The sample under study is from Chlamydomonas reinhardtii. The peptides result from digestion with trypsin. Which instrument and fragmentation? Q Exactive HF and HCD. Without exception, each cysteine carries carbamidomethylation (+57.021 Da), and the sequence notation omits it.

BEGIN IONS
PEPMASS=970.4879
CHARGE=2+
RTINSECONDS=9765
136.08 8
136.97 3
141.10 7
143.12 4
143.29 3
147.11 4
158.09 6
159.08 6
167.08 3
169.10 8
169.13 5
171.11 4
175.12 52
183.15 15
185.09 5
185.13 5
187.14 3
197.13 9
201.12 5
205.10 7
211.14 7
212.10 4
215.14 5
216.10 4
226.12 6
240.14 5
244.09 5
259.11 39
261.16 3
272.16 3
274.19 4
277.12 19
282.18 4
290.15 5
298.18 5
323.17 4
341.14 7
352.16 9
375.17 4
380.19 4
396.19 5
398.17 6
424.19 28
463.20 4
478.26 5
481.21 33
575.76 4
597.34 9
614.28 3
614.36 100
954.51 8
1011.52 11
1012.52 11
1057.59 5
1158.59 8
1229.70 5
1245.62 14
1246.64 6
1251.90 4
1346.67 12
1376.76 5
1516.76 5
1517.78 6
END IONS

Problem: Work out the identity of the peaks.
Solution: y1 at 175.12; y2 at 290.15; y5 at 614.36; y8 at 954.51; y9 at 1011.52; y10 at 1158.59; y11 at 1245.62; y12 at 1346.67; y14 at 1516.76; b2 at 277.12; b3 at 424.19; b4 at 481.21; y1-17 at 158.09; y5-17 at 597.34; b2-18 at 259.11; b4-18 at 463.20; a3 at 396.19; int GL-28 at 143.12; int PV-28 at 169.13; int GL at 171.11; int LT-28 at 187.14; int PV at 197.13; int FG at 205.10; int LT at 215.14; int QD-28 at 216.10; int PQ at 226.12; int QD at 244.09; int PQD at 341.14; int FFG at 352.16; int GPQD at 398.17; y9 isotope at 1012.52

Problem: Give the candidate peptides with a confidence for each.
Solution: [+42.0106]-SFFGLTSFGPQDPVKDR, very strong

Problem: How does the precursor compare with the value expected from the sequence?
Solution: The calculated m/z equals 970.4811; accordingly, the error equals +7.0 ppm.

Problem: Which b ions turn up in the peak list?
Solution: b2, b3 and b4.

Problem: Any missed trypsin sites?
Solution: Cleavage was missed after K15, for a total of 1.

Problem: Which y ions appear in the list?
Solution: y1, y2, y5, y8, y9, y10, y11, y12 and y14.